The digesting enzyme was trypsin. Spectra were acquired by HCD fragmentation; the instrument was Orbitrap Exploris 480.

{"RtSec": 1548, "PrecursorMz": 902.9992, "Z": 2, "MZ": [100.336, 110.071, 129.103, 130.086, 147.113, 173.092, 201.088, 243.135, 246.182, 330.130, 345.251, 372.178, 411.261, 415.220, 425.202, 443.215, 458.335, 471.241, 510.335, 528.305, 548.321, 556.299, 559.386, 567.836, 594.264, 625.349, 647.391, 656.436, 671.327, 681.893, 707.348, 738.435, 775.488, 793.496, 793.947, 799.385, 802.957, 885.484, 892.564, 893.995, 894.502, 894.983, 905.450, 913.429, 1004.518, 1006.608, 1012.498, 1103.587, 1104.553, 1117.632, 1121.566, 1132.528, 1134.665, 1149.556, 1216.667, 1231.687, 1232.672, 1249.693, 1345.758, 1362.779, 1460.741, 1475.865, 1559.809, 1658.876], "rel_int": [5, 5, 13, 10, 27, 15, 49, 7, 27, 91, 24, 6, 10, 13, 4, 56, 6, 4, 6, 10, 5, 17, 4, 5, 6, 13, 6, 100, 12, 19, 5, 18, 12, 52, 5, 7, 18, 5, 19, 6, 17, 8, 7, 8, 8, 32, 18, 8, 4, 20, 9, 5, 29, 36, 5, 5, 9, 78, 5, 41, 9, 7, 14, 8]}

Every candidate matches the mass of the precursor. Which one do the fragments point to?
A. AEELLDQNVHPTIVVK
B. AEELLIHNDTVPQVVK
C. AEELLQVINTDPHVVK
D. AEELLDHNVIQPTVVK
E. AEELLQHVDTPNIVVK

Which one? A, AEELLDQNVHPTIVVK. Matched fragment ions of the b and y series: 30 for A, 17 for B, 17 for C, 20 for D and 18 for E.

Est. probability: 0.99
Labelled peaks: 656.436 (y6+), 330.130 (b3+), 1249.693 (y11+), 443.215 (b4+), 793.496 (y7+), 201.088 (b2+), 1362.779 (y12+), 1149.556 (b10+), 1006.608 (y9+), 1134.665 (y10+), 147.113 (y1+), 246.182 (y2+), 345.251 (y3+), 1117.632 (y10-NH3+), 892.564 (y8+), 681.893 (y12++), 802.957 (y14++), 1012.498 (b9+), 738.435 (y13++), 556.299 (b5+), 173.092 (a2+), 1559.809 (b14+), 129.103 (y1-H2O+), 415.220 (a4+), 625.349 (y11++), 671.327 (b6+), 775.488 (y7-H2O+), 411.261 (int. PTIV), 528.305 (a5+), 130.086 (y1-NH3+), 1460.741 (b13+), 1232.672 (y11-NH3+), 1121.566 (a10+), 913.429 (b8+), 1658.876 (b15+), 243.135 (int. EL), 1475.865 (y13+), 799.385 (b7+), 893.995 (p-H2O++), 458.335 (y4+), 372.178 (int. EEL), 110.071 (imm H), 1231.687 (y11-H2O+), 567.836 (y10++), 1345.758 (y12-NH3+), 793.947 (y14-H2O++), 1132.528 (b10-NH3+), 559.386 (y5+), 425.202 (b4-H2O+)